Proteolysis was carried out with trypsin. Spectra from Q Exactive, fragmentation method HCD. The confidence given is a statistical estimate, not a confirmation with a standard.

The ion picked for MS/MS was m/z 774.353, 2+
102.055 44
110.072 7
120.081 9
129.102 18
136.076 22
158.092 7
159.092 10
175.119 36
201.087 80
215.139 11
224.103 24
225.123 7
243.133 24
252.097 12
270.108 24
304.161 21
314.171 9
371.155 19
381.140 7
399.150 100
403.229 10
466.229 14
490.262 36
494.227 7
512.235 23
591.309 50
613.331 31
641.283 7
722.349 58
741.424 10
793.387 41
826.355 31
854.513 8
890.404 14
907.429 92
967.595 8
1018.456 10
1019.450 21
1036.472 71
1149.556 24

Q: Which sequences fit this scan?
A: [Gln->pyro-Glu]-QSAELENAMTSVER (0.99)

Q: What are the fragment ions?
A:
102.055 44 imm E
110.072 7 ?
120.081 9 ?
129.102 18 ?
136.076 22 ?
158.092 7 y1-NH3
159.092 10 ?
175.119 36 y1
201.087 80 AE internal
215.139 11 EL-CO internal
224.103 24 ?
225.123 7 EL-H2O internal
243.133 24 EL internal
252.097 12 b3-H2O
270.108 24 b3
304.161 21 y2
314.171 9 AEL internal
371.155 19 a4
381.140 7 b4-H2O
399.150 100 b4
403.229 10 y3
466.229 14 ?
490.262 36 y4
494.227 7 b5-H2O
512.235 23 b5
591.309 50 y5
613.331 31 ?
641.283 7 b6
722.349 58 y6
741.424 10 ?
793.387 41 y7
826.355 31 b8
854.513 8 ?
890.404 14 y8-NH3
907.429 92 y8
967.595 8 ?
1018.456 10 y9-H2O
1019.450 21 y9-NH3
1036.472 71 y9
1149.556 24 y10

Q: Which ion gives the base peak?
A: m/z 399.150 is b4: the first 4 residues (QSAE), charge 1+.